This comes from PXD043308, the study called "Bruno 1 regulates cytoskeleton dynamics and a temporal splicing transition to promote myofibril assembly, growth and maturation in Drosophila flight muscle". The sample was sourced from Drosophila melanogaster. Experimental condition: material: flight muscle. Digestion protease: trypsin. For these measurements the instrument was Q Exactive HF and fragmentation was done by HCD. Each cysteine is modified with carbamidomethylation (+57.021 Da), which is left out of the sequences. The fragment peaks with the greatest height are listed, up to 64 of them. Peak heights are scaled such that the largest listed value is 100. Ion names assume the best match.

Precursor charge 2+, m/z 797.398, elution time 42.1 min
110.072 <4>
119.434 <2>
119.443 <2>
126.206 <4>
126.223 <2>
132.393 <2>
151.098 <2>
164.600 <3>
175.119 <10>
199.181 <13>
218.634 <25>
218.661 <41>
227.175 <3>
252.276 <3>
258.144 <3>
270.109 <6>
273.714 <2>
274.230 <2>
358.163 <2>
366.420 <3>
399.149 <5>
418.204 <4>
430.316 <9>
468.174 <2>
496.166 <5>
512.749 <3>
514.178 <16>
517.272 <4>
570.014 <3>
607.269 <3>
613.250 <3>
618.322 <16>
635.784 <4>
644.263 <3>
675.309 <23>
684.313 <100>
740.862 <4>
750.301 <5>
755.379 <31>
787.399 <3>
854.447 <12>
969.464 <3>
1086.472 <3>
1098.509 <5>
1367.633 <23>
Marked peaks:
y1 +R	175.119
y3 +NE	418.204
y4 +V	517.272
y5 +T	618.322
y6 +H	755.379
y7 +V	854.447
y8 +D	969.464
y9 +E	1098.509
y10++ +D	607.269
y11++ +G	635.784
y12 +P	1367.633
y12++	684.313
y13++ +L	740.862
b2 +IL	227.175
y12-H2O++	675.309
a2	199.181
internal PGD	270.109
internal PGDE	399.149
internal PGDED	514.178
internal PGDEDV	613.250
Imm-H	110.072
Possible identities:
  ILPGDEDVHTVNER (very high, 99%)
Modified residues: none | Elemental formula: C67H108N20O25 | Theoretical neutral mass: 1592.7794 Da | Cleavages seen: 12 of 13 | Measured neutral mass: 1592.781 Da | Order not shown by the fragments: N12-E13